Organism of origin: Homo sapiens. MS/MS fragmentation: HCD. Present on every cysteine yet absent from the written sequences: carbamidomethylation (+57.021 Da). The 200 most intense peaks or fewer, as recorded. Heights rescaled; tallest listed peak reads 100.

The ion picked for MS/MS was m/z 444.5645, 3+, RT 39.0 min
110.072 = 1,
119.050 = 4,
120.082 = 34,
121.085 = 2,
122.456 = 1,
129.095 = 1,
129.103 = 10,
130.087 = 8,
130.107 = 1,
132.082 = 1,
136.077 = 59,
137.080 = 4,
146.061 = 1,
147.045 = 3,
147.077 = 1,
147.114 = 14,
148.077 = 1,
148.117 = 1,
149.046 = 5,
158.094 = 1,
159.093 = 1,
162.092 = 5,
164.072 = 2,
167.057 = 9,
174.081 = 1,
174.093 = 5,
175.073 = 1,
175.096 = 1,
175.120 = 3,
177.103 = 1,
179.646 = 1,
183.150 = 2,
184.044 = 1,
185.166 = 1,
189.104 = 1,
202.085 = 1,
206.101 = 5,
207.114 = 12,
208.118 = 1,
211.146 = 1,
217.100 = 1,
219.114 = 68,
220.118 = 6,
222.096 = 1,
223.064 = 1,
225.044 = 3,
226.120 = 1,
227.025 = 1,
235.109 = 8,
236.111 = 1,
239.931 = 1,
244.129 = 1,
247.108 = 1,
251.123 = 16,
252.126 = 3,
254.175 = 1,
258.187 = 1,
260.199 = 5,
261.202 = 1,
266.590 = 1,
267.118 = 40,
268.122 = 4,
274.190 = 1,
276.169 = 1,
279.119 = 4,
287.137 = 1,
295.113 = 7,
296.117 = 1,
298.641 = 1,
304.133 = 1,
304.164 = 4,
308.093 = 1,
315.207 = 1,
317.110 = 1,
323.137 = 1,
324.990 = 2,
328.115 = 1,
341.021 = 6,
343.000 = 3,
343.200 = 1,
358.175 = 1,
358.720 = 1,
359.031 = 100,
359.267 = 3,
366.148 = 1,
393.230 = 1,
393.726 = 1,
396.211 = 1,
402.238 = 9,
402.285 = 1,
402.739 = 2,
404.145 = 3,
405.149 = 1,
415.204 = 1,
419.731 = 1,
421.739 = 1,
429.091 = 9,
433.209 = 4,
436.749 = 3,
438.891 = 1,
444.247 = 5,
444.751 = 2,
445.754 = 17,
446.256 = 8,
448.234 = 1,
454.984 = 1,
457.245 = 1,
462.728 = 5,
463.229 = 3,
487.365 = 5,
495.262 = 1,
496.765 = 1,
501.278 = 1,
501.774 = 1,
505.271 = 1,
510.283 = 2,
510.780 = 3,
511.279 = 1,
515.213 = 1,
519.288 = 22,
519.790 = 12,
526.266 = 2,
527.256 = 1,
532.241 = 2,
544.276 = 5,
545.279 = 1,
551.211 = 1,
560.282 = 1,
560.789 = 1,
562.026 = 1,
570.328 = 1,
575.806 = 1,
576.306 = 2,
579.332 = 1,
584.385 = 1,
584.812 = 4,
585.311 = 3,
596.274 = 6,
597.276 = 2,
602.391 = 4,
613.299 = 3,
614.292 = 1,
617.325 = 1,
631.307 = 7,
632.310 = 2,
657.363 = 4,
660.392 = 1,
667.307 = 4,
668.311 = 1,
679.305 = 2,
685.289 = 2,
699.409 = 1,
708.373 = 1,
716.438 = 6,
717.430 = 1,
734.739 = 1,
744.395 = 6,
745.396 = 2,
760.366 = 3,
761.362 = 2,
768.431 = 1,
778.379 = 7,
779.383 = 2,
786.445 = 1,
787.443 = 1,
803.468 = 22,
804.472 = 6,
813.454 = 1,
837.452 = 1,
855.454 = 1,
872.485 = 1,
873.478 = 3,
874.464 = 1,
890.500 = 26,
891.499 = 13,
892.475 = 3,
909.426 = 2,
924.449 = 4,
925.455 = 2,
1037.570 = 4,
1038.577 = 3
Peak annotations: 120.082 F immonium; 121.085 F immonium isotope; 129.103 y1-H2O; 130.087 y1-NH3; 130.107 y1-H2O isotope; 136.077 Y immonium; 137.080 Y immonium isotope; 147.077 internal SS-CO; 147.114 y1; 148.117 y1 isotope; 175.073 internal SS; 202.085 internal SN; 207.114 internal FS-CO; 208.118 internal FS-CO isotope; 217.100 internal FS-H2O; 235.109 internal FS; 236.111 internal FS isotope; 244.129 internal DK; 251.123 internal MF-CO; 252.126 internal MF-CO isotope; 260.199 y2; 261.202 y2 isotope; 267.118 a2; 268.122 a2 isotope; 279.119 internal MF; 295.113 b2; 296.117 b2 isotope; 317.110 internal SND; 343.200 internal DKV; 358.175 internal NDK; 358.720 y6²⁺; 359.267 y3; 366.148 internal MFS; 393.230 y7-H2O²⁺; 393.726 y7-NH3²⁺; 402.238 y7²⁺; 402.739 y7²⁺ isotope; 404.145 internal SSND; 405.149 internal SSND isotope; 436.749 y8-H2O²⁺; 438.891 parent-NH3³⁺; 457.245 internal NDKV; 487.365 y4; 510.283 y9-H2O²⁺; 510.780 y9-NH3²⁺; 511.279 y9-NH3²⁺ isotope; 519.288 y9²⁺; 519.790 y9²⁺ isotope; 575.806 y10-H2O²⁺; 584.385 y5-H2O; 584.812 y10²⁺; 585.311 y10²⁺ isotope; 602.391 y5; 699.409 y6-NH3; 716.438 y6; 786.445 y7-NH3; 787.443 y7-NH3 isotope; 803.468 y7; 804.472 y7 isotope; 872.485 y8-H2O; 873.478 y8-NH3; 890.500 y8; 891.499 y8 isotope; 1037.570 y9; 1038.577 y9 isotope
Likeliest peptide: YMFSSNDKVIK
Confidence in the match: firm
Modified residues: none | Elemental formula: C60H94N14O18S | Intensity explained: 50% | Backbone bonds with an ion: 10 of 10 | Protein match: Aldehyde dehydrogenase, dimeric NADP-preferring (ALDH3A1, P30838) | Residues: 365-375 | Protein's organism: Homo sapiens | Measured neutral mass: 1330.672 Da | Order taken from the database: none